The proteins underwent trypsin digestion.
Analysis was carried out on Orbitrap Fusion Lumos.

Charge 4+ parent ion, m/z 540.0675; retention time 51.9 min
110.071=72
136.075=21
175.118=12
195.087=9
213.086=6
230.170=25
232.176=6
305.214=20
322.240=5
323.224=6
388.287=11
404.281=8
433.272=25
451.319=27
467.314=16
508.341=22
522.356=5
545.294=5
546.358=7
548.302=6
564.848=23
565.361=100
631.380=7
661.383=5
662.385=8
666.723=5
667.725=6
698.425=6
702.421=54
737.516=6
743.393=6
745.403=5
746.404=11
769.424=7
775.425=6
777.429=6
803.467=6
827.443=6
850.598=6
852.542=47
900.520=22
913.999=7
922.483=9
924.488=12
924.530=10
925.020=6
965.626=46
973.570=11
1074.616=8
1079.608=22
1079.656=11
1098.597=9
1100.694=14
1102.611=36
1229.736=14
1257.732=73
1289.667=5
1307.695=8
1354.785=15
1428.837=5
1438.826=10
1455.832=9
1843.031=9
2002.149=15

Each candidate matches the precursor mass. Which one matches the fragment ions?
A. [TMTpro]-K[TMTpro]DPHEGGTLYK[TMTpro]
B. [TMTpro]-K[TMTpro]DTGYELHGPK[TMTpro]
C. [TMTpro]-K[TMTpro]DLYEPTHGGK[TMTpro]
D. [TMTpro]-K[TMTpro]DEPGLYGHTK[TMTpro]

C, that is, [TMTpro]-K[TMTpro]DLYEPTHGGK[TMTpro]. Totals of matched b and y ions: 3 for A, 3 for B, 13 for C and 4 for D.

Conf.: 0.99
Peaks accounted for: 110.071 imm(H), 136.075 imm(Y), 195.087 internal HG, 305.214 whole tag, 451.319 y1, 508.341 y2, 564.848 b4++, 565.361 y3, 702.421 y4, 737.516 b1, 803.467 y5, 852.542 b2, 900.520 y6, 965.626 b3, 1229.736 a5, 1257.732 b5, 1354.785 b6, 1455.832 b7